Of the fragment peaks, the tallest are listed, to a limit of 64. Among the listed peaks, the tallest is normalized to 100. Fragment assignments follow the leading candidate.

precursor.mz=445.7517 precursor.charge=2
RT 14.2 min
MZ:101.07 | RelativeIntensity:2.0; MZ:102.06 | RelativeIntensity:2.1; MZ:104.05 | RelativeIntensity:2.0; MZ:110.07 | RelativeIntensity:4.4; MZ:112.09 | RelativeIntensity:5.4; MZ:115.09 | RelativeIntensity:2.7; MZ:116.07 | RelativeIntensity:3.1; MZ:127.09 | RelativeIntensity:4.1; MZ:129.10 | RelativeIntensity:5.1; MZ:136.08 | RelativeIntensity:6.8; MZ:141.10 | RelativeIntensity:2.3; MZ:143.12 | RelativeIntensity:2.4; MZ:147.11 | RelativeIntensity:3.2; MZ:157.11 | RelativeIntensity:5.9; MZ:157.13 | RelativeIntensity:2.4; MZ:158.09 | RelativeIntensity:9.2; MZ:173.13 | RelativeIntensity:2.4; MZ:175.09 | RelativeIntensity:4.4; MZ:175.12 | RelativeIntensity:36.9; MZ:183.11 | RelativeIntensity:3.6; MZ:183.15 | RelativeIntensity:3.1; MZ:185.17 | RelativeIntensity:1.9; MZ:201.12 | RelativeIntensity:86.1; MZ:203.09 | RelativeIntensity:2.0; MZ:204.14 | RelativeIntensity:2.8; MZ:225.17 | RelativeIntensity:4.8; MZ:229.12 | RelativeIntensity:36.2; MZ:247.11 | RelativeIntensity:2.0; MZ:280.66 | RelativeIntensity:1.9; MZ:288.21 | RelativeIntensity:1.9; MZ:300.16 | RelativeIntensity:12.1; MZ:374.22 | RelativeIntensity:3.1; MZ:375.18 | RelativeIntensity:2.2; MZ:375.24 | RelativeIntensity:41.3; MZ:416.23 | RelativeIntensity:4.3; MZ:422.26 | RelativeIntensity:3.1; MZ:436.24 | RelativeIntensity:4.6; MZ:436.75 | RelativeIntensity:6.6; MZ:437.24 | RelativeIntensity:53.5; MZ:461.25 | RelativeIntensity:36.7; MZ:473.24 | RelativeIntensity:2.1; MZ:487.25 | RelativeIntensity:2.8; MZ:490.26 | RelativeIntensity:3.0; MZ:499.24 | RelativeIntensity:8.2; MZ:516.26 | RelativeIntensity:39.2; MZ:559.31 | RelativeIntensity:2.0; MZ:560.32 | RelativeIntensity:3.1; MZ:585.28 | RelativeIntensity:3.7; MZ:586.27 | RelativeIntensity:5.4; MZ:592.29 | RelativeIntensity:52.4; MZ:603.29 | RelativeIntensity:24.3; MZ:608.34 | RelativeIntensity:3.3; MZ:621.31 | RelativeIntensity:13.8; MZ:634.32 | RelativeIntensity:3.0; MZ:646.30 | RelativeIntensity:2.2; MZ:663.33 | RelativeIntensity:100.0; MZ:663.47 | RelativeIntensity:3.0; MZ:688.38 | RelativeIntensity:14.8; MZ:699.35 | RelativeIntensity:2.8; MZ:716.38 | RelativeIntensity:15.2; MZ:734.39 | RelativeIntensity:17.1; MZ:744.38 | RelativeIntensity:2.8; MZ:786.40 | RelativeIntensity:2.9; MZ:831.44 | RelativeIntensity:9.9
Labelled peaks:
175.12,y1 +R
288.21,y2 +I
375.24,y3 +S
490.26,y4 +D
621.31,y5 +M
734.39,y6 +I
516.26,b4
603.29,b5 +S
716.38,b6 +I
157.11,y1-18
158.09,y1-17
473.24,y4-17
499.24,b4-17
585.28,b5-18
586.27,b5-17
699.35,b6-17
688.38,a6
436.75,parent-18(2+)
437.24,parent-17(2+)
104.05,immonium M
112.09,immonium R-17
Best match: RIMDSIR
Reliability: 0.99
Mods: none
Molecular formula: C36H67N13O11S
Monoisotopic mass: 889.4804 Da
Error: +9.5 ppm
Explained intensity: 41%
Bond coverage: 6 of 6
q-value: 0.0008
Source protein: DUF1795 domain-containing protein (C3Y92_06290, A0A4P6HZL8)
Looks chimeric with: DLAMSQAR [z=2] - b2 229.12, b3 300.16, y3 374.22, y4 461.25, y5 592.29, y6 663.33

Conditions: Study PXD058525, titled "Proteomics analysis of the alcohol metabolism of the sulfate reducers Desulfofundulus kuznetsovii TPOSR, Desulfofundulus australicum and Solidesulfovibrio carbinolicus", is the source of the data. Sample conditions: material: cells; genotype: wild type; treatment: electron donor: methanol; dose: 20 mM; medium: sulfate basal medium with cobalt and vitamin B12; time: mid-exponential phase. Protease: trypsin. Acquisition details: instrument Orbitrap Exploris 480, fragmentation HCD.